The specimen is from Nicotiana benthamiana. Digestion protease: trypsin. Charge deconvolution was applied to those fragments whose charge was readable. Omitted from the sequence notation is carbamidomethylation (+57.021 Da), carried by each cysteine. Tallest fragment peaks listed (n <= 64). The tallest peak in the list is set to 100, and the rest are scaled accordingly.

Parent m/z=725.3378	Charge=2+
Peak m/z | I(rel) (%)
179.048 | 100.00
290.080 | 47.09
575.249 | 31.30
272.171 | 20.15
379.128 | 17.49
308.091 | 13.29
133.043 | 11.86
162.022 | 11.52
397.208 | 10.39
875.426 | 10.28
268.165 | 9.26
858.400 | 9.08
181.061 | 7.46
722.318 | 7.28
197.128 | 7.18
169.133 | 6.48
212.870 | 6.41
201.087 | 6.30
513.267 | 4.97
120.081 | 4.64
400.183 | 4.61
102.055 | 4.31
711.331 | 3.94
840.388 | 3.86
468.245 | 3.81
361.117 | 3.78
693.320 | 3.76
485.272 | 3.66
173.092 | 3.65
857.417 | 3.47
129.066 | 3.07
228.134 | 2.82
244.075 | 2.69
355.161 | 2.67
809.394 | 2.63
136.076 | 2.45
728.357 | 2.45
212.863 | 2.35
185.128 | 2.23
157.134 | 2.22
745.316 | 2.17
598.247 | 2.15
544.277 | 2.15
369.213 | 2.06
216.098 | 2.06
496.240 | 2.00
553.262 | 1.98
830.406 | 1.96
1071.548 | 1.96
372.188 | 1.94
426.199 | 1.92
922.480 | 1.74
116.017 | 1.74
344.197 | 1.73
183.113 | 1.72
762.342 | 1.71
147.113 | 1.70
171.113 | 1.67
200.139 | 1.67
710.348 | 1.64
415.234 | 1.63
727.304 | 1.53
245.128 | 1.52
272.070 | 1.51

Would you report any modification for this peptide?
No.

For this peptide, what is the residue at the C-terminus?
C, that is, cysteine.

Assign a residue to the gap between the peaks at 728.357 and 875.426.
The gap comes to 147.069. The residue that fits is phenylalanine (F), residue mass 147.068.

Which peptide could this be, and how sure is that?
LGDNIGSAFPVAEC
Conf.: 0.99
Close rivals: none found

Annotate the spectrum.
E immonium at 102.055, F immonium at 120.081, C(cam) immonium at 133.043, int PV-CO at 169.133, b2 at 171.113, int AE-CO at 173.092, y1 at 179.048, int PV at 197.128, int NI-CO at 200.139, int AE at 201.087, int GSA at 216.098, int NI at 228.134, int FP at 245.128, int PVA at 268.165, y2-H2O at 290.080, y2 at 308.091, int FPV at 344.197, y3-H2O at 361.117, a4 at 372.188, y3 at 379.128, int PVAE at 397.208, b4 at 400.183, int AFPV at 415.234, a5 at 485.272, b5-NH3 at 496.240, b5 at 513.267, b6-NH3 at 553.262, y5 at 575.249, b8-H2O at 710.348, b8-NH3 at 711.331, y6 at 722.318, b8 at 728.357, b9-H2O at 857.417, b9-NH3 at 858.400, b9 at 875.426, b11 at 1071.548

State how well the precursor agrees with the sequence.
The theoretical value, m/z 725.3376, yields a relative error of +0.3 ppm.

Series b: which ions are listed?
b2, b4, b5, b8, b9 and b11.